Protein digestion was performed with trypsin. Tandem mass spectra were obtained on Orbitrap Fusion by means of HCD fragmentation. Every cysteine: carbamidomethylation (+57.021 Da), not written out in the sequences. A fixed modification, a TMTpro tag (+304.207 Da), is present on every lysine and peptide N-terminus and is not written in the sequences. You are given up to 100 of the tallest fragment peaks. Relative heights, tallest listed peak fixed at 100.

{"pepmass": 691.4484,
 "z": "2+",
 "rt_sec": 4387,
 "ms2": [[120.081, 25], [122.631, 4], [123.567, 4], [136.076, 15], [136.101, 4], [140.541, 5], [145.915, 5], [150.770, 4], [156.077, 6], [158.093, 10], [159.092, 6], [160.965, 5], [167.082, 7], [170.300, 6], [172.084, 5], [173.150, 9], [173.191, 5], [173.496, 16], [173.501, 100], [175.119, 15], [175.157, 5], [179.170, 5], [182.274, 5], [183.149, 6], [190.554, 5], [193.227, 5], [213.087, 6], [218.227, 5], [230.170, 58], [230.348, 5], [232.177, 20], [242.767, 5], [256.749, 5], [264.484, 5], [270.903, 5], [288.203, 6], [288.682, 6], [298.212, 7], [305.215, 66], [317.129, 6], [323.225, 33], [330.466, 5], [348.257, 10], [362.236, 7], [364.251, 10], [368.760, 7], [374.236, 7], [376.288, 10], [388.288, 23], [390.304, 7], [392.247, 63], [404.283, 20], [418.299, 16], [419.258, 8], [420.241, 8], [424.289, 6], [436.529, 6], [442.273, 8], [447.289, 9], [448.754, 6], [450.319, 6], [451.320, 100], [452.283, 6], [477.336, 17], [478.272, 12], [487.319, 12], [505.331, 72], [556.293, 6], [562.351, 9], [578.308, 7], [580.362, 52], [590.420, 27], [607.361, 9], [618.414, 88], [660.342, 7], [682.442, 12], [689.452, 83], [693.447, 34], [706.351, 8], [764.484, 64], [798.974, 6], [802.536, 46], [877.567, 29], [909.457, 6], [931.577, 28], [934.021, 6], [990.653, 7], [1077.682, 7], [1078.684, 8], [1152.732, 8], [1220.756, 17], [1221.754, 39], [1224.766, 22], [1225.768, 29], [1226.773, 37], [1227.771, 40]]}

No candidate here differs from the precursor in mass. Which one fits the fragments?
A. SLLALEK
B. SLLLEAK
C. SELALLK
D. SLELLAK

Candidate A.

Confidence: good
Lower-ranked matches: SILALEK - speculative
Labelled peaks, taking the likeliest candidate: 298.212 = internal LLA | 305.215 = whole tag | 364.251 = a1 | 374.236 = y4-NH3 2+ | 392.247 = b1 | 451.320 = y1 | 477.336 = a2 | 487.319 = b2-H2O | 505.331 = b2 | 562.351 = y2-H2O | 580.362 = y2 | 590.420 = a3 | 618.414 = b3 | 682.442 = parent-H2O 2+ | 689.452 = b4 | 693.447 = y3 | 764.484 = y4 | 802.536 = b5 | 877.567 = y5 | 931.577 = b6 | 990.653 = y6